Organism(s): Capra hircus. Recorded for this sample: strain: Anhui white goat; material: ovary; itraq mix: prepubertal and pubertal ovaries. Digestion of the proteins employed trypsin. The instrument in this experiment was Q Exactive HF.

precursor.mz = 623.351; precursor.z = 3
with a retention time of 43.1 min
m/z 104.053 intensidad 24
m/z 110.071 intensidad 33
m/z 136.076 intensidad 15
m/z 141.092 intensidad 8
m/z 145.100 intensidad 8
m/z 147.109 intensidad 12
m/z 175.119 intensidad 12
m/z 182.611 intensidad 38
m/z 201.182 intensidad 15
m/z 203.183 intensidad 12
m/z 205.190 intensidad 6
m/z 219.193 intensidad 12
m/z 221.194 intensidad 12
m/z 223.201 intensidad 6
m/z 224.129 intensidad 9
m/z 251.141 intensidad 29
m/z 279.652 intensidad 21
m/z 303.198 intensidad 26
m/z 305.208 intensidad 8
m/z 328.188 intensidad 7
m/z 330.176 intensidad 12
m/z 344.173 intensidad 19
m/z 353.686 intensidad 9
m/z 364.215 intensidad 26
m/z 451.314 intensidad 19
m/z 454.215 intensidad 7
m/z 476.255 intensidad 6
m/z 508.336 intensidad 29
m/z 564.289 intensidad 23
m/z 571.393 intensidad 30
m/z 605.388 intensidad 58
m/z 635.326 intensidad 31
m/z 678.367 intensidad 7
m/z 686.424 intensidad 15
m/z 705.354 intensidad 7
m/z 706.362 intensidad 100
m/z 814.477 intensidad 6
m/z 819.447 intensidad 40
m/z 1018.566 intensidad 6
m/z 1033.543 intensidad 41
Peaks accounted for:
104.053: Imm-M
303.198: y3^2
305.208: cleaved tag
451.314: y1
508.336: y2
564.289: b3
605.388: y3
635.326: b4
678.367: a5
706.362: b5
819.447: b6
1033.543: b8
Likeliest peptide: (+304.21)-SGDAAIVDMVPGK(+304.21) [0.99]
Elemental formula: C67[13C]14H138N20[15N]2O25S
Calculated monoisotopic mass: 1867.0335 Da
Intensity explained: 50%
Cleavages seen: 8 of 12
Neutral mass: 1867.031 Da